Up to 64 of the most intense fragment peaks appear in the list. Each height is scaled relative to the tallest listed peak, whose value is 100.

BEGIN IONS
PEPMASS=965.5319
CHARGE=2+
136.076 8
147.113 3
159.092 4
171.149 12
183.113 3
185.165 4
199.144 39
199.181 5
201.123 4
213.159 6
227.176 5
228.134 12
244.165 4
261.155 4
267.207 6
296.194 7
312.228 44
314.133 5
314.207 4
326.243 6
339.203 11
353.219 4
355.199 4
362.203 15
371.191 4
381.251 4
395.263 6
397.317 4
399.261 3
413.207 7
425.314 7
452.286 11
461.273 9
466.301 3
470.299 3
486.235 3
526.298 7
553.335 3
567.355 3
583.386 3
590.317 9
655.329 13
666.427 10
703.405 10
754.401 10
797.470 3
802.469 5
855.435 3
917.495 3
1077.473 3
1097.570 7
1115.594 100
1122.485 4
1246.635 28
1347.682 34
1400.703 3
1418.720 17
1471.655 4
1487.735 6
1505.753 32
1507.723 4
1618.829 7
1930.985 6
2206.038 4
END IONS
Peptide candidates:
  VVLLSATMPTDVLEVTNK (confidence 0.99)
Modifications: none
Error: -0.0 ppm
Bond coverage: 15 of 17
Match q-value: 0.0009
Protein: RNA helicase (NEMVEDRAFT_v1g236625, A7RTJ5)
Location: 215-232
Termini: one end was not made by the enzyme
Order not fixed by the main ion series: P9-T10
Fragment assignments: [(1115.594, "y10"), (312.228, "b3"), (199.144, "b2"), (1347.682, "y12"), (1505.753, "y14"), (1246.635, "y11"), (1418.720, "y13"), (362.203, "y3"), (655.329, "internal-PTDVLE"), (171.149, "a2"), (703.405, "y6"), (590.317, "y5"), (461.273, "y4"), (1618.829, "y15"), (425.314, "b4"), (296.194, "internal-LLS-H2O"), (1487.735, "y14-H2O"), (326.243, "internal-VLL"), (213.159, "internal-VL"), (199.181, "internal-LL-CO"), (227.176, "internal-LL"), (802.469, "y7"), (314.133, "internal-PTD"), (397.317, "a4"), (261.155, "y2"), (185.165, "internal-VL-CO"), (201.123, "internal-LS"), (314.207, "internal-LLS"), (147.113, "y1"), (1400.703, "y13-H2O"), (917.495, "y8"), (583.386, "b6"), (183.113, "internal-LS-H2O")]

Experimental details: The sample analysed here came from Nematostella vectensis. Digest: trypsin. What were the spectra measured on? Q Exactive. Charge deconvolution was applied to those fragments whose charge was readable.